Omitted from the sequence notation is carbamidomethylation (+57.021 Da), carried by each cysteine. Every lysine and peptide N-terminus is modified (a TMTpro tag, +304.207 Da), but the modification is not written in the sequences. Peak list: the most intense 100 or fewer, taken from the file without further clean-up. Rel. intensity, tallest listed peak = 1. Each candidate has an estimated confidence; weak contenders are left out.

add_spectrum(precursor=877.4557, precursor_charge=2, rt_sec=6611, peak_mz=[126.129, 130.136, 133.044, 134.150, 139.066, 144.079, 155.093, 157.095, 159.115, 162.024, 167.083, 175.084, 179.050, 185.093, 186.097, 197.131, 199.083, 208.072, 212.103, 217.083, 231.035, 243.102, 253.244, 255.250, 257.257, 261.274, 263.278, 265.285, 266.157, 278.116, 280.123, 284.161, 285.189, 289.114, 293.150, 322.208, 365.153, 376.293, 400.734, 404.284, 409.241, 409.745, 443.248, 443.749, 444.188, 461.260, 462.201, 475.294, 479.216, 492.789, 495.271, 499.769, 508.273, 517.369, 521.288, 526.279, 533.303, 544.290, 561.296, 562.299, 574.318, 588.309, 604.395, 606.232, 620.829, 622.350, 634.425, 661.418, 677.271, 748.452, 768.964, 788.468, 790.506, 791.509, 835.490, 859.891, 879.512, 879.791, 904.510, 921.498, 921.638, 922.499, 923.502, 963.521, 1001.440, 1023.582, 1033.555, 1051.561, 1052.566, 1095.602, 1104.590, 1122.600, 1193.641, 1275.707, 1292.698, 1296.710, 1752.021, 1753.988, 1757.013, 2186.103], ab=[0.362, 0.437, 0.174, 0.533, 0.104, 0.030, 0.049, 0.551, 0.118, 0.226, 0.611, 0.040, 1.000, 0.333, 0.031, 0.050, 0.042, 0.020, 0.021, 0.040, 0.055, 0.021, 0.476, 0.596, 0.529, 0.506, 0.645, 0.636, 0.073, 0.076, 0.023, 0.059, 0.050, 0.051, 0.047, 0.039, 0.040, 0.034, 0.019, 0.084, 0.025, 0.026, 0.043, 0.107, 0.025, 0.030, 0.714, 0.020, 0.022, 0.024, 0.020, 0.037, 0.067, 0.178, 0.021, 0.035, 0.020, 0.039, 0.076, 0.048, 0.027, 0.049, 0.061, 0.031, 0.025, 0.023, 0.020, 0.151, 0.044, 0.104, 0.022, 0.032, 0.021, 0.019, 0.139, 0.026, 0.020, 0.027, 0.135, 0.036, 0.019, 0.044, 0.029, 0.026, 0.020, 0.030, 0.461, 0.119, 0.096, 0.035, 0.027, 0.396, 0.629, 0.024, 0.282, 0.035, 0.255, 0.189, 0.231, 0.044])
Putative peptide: VLSGSSSEAAVPSVC, probability 99%
Modified residues: only the fixed ones | Monoisotopic mass: 1752.8889 Da | Precursor mass error: +4.6 ppm | Bonds covered: 14 of 14 | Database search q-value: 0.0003 | From protein: Plectin (LOC113834516, A0A8C2MMF7) | Protein positions: 986-1000 | Species: Cricetulus griseus | Peptide ends: one end was not made by the enzyme | Order not fixed by the main ion series: none
Peak labels:
y1+	179.050
y2+	278.116
y3+	365.153
y4+	462.201
b1+	404.284
b2+	517.369
b3+	604.395
b4+	661.418
b5+	748.452
b6+	835.490
b7+	922.499
b8+	1051.561
b9+	1122.600
b10+	1193.641
b11+	1292.698
y4-H2O+	444.188
b7-H2O+	904.510
b8-H2O+	1033.555
b9-H2O+	1104.590
a1+	376.293
internal-VPS	284.161
imm(C(cam))	133.044
reporter ion	126.129
reporter ion	130.136
reporter ion	134.150
b7+ 13C	923.502
b8+ 13C	1052.566

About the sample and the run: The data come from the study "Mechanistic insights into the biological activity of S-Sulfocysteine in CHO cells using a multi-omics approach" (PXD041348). Species: Cricetulus griseus. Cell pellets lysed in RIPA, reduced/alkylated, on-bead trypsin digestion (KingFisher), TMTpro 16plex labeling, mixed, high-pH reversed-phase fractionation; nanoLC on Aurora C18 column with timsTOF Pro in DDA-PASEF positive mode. The sample: run type: fraction series; strain: CHO-K1 GS; material: cells; extract: tryptic peptides, high pH reversed-phase fraction; fraction: fraction 2. Protease used: trypsin. Instrument: timsTOF Pro.